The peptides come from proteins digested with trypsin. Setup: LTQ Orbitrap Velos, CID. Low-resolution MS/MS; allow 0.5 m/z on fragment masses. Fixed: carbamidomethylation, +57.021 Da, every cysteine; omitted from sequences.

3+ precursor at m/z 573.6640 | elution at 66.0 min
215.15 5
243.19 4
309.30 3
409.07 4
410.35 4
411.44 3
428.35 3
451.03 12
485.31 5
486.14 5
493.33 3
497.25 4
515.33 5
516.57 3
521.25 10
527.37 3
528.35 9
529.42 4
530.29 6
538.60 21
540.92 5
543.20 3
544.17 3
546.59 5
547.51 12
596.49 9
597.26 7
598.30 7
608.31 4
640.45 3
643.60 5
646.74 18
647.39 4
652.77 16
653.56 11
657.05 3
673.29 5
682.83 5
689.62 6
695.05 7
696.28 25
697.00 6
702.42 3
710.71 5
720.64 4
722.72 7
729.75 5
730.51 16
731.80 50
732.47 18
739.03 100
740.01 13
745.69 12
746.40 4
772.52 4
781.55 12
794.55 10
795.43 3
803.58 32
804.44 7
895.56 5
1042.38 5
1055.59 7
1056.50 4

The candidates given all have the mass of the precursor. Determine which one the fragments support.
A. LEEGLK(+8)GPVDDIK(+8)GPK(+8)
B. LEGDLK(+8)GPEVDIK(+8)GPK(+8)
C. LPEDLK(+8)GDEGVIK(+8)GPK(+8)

Candidate B. Number of matched b and y ions: 6 for A, 12 for B and 3 for C.

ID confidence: 99%
Assignments: 309.30 y3 +GPK(+8) | 673.29 y6 +DIK(+8) | 772.52 y7 +V | 451.03 y8^2 +E | 1055.59 y10 +GP | 596.49 y11^2 +K(+8) | 652.77 y12^2 +L | 739.03 y14^2 +GD | 803.58 y15^2 +E | 243.19 b2 +LE | 794.55 y15-H2O^2 | 647.39 b6-NH3 | 215.15 a2 | 528.35 b5 or y10^2 | 1056.50 y10 iso1